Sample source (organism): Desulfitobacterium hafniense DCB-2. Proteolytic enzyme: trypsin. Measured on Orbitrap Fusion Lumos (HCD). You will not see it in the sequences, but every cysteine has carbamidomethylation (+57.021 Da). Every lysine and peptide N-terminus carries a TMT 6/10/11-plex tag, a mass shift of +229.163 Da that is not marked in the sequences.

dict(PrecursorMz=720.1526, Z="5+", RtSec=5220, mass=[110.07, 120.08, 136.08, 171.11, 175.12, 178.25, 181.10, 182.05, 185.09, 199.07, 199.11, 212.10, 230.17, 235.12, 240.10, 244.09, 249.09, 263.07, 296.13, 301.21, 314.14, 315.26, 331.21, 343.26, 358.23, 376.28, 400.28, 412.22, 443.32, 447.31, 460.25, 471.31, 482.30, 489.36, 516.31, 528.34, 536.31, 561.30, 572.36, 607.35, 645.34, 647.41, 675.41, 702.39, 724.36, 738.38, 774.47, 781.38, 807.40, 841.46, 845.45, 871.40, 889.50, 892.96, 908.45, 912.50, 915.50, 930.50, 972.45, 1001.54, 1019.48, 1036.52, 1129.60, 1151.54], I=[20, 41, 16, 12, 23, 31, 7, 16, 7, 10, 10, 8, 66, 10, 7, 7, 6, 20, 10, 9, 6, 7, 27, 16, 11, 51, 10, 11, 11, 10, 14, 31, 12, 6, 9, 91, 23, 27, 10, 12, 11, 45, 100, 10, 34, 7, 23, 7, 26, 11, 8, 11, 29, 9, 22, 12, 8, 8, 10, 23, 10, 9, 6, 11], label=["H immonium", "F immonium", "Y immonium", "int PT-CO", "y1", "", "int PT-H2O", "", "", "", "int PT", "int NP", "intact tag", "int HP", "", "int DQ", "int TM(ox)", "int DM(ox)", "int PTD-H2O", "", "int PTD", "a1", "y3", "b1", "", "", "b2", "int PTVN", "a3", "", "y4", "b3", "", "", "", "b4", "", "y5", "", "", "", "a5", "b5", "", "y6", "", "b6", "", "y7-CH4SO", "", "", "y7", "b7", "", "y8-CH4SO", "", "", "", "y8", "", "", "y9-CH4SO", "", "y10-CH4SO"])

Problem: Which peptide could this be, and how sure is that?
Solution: IGAGFVDM(ox)EQIQTHPTVNPTDQTM(ox)YTEGVR (prob. 99%)